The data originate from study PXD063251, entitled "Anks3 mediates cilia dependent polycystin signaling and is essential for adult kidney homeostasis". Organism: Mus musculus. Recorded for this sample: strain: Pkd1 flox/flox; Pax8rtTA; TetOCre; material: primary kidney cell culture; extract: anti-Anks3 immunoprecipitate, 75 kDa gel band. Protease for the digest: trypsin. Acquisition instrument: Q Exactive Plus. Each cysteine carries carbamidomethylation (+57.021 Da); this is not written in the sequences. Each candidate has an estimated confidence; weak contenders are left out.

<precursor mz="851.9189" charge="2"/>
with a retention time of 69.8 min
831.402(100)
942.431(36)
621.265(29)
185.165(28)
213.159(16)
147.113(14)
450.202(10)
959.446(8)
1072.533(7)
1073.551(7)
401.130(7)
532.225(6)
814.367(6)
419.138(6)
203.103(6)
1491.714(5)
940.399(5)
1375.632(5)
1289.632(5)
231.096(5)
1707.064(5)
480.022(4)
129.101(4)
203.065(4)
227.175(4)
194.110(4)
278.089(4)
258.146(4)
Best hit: LVDSSEIQPIGNCE[Methyl]K [0.90]
Chemical formula: C71H119N19O27S; Calculated monoisotopic mass: 1701.8244 Da; Precursor mass error: -0.6 ppm; Share of listed intensity explained: 80%; Backbone bonds with an ion: 8 of 14; Source protein: Polycomb protein SCMH1 (Scmh1, Q8K214); Protein positions: 104-118; Observed mass: 1701.823 Da
Peaks accounted for:
129.101,y1-H2O
147.113,y1
185.165,a2
203.065,DS internal
213.159,b2
419.138,DSSE internal
450.202,y3
621.265,y5
814.367,y7-NH3
831.402,y7
942.431,y8-NH3
959.446,y8
1072.533,y9
1375.632,y12